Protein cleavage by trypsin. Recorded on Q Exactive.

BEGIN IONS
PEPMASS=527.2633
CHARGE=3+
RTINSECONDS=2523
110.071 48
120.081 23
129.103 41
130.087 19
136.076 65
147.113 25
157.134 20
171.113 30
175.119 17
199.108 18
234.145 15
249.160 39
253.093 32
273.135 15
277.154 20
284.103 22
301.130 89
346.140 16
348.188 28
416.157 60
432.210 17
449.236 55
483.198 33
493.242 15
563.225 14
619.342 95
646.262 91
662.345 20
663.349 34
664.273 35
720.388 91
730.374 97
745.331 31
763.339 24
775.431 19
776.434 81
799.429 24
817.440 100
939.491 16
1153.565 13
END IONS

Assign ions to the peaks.
147.113 y1 | 234.145 y2 | 348.188 y3 | 449.236 y4 | 619.342 y6 | 720.388 y7 | 817.440 y8 | 301.130 b2 | 416.157 b3 | 563.225 b4 | 664.273 b5 | 763.339 b6 | 129.103 y1-H2O | 130.087 y1-NH3 | 432.210 y4-NH3 | 799.429 y8-H2O | 646.262 b5-H2O | 745.331 b6-H2O | 273.135 a2 | 171.113 internal-GI | 199.108 internal-PT | 253.093 internal-HD | 110.071 H immonium | 120.081 F immonium | 136.076 Y immonium

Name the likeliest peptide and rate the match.
YHDFTVPTGITNSK
P(correct): 0.99

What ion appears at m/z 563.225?
m/z 563.225: b4, the first 4 residues (YHDF), charge 1+.